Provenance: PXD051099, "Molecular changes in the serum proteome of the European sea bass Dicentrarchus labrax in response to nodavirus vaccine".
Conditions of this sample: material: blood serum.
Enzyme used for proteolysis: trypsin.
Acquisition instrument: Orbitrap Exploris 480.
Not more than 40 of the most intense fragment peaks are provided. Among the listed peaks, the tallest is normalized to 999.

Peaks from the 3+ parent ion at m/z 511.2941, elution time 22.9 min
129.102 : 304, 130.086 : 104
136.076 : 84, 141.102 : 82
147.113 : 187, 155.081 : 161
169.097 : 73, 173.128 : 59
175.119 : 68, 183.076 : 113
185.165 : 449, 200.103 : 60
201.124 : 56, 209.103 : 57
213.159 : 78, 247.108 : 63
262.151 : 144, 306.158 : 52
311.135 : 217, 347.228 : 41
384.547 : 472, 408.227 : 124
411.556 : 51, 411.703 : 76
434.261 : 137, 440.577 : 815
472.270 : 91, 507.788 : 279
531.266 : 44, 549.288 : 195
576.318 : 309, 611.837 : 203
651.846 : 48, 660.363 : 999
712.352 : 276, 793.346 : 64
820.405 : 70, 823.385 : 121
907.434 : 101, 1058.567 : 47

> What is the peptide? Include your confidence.
LVPAHAVVTRPESR 0.99

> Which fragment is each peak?
y1 at 175.119 | a2 at 185.165 | b2 at 213.159 | y2 at 262.151 | internal-PAH at 306.158 | y11³⁺ at 408.227 | y12³⁺ at 440.577 | y8²⁺ at 472.270 | y9²⁺ at 507.788 | y10²⁺ at 576.318 | y11²⁺ at 611.837 | y12-NH3²⁺ at 651.846 | y12²⁺ at 660.363